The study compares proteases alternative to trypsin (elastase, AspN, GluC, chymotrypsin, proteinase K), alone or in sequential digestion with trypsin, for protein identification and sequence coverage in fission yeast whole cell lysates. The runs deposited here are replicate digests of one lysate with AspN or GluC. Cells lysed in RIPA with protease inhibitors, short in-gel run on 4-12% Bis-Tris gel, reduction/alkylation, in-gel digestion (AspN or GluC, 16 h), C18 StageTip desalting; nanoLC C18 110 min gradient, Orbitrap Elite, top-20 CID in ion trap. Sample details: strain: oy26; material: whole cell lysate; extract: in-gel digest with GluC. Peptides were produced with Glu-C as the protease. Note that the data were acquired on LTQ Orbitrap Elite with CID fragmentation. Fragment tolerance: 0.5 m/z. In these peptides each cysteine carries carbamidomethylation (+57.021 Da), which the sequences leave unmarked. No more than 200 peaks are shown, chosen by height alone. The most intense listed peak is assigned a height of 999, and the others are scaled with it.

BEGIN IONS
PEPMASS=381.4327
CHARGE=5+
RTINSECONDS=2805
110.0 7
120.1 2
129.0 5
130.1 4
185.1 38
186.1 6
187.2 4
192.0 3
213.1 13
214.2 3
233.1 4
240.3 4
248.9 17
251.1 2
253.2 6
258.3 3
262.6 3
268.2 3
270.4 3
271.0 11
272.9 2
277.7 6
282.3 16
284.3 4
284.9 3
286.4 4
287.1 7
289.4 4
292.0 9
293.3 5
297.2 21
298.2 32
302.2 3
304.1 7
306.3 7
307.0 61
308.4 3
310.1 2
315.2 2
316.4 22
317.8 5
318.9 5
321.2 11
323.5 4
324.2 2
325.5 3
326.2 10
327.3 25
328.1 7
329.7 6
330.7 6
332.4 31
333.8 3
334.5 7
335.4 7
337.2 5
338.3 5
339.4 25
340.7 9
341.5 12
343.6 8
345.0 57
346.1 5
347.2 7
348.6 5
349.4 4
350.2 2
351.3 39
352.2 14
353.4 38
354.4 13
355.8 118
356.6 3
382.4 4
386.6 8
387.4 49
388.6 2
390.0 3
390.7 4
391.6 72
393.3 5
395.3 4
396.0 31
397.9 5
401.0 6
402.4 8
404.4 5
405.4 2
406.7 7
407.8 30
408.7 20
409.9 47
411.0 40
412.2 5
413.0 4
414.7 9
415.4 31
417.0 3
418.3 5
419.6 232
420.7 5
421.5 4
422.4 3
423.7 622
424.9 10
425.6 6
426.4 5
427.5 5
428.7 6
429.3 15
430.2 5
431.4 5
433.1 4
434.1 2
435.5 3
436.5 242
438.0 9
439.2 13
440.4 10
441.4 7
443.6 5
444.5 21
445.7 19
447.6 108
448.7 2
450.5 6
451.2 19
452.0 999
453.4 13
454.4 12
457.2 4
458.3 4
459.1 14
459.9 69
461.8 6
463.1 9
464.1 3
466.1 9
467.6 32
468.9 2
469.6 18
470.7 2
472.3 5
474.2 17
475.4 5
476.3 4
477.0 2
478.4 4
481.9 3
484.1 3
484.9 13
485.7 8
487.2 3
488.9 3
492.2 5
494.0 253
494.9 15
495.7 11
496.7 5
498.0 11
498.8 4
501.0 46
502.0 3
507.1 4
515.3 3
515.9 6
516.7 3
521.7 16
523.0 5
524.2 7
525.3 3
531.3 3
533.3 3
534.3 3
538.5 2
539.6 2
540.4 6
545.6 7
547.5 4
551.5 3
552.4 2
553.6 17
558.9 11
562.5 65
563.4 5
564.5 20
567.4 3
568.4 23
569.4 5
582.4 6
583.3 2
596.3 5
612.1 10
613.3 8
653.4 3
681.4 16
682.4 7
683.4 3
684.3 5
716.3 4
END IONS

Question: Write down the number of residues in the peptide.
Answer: The peptide has 17 residues.

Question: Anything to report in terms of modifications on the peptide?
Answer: No modifications to list.

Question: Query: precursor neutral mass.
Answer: 1902.127 Da, found by subtracting 1.00728 from the m/z and multiplying the difference by 5.

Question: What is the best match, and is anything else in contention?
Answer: VLKRALVHDGLARGIRE, 99%

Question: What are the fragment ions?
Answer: 494.0 y9^2 | 436.5 y8^2 | 419.6 b12-18^3 or b12-17^3 | 562.5 y10^2 | 351.3 y6^2 | 185.1 a2 | 407.8 y7^2 | 568.4 b5 | 569.4 b5 iso1

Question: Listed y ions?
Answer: y6, y7, y8, y9 and y10.